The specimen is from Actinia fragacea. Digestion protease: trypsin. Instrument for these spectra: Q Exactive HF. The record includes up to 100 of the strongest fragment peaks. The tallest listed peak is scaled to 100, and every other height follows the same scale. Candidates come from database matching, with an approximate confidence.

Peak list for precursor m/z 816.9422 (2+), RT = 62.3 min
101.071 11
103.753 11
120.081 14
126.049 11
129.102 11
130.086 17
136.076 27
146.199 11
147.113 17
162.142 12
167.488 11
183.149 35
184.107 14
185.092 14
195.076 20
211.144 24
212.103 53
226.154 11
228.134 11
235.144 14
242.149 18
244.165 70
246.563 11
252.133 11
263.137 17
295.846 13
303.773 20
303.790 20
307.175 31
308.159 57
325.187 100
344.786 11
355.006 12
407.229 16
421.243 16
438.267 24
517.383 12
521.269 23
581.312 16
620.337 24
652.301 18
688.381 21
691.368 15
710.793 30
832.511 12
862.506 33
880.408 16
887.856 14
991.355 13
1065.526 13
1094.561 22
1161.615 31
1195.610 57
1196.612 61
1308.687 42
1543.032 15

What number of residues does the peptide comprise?
It has 14 residues.

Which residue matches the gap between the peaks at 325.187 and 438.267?
The peaks are 113.080 apart, matching leucine or isoleucine (L/I) with residue mass 113.084.

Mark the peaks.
{"y1": 147.113, "y2": 244.165, "y3": 407.229, "y4": 521.269, "y5": 620.337, "y6": 691.368, "y9": 1094.561, "y10": 1195.610, "y11": 1308.687, "b2": 212.103, "b3": 325.187, "b4": 438.267, "y1-H2O": 129.102, "y1-NH3": 130.086, "y2-H2O": 226.154, "b2-NH3": 195.076, "b3-H2O": 307.175, "b3-NH3": 308.159, "b4-NH3": 421.243, "a2": 184.107, "int(PI-CO)": 183.149, "int(PI)": 211.144, "immonium Q": 101.071, "immonium F": 120.081, "immonium Y": 136.076, "y10 iso1": 1196.612}

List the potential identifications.
NPILTFQQAVNYPK (prob. 0.99)

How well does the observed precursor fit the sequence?
Theoretical m/z = 816.9408, thus error = +1.7 ppm.

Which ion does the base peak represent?
For m/z 325.187, the assignment is b3: the first 3 residues (NPI), charge 1+.